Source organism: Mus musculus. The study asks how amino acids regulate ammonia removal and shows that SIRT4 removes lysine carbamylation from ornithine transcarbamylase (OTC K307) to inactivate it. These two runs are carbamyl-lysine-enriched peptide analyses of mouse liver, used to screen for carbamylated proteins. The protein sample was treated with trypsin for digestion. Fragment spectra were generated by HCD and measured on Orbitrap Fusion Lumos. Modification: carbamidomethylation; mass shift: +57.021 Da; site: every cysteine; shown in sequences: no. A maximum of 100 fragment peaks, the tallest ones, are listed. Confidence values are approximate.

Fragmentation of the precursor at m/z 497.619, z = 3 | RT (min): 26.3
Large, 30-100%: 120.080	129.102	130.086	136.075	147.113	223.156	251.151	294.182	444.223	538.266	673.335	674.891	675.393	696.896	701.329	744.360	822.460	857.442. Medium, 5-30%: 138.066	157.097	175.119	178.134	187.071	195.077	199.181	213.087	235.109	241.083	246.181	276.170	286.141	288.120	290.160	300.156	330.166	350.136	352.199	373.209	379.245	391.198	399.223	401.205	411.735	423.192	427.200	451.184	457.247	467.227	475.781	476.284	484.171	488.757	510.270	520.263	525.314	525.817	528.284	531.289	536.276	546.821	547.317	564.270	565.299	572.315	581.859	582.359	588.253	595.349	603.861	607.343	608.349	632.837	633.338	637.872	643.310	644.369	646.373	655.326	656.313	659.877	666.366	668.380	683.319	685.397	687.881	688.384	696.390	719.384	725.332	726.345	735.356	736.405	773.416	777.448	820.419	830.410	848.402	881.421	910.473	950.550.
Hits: unidentified
Observed mass: 1489.835 Da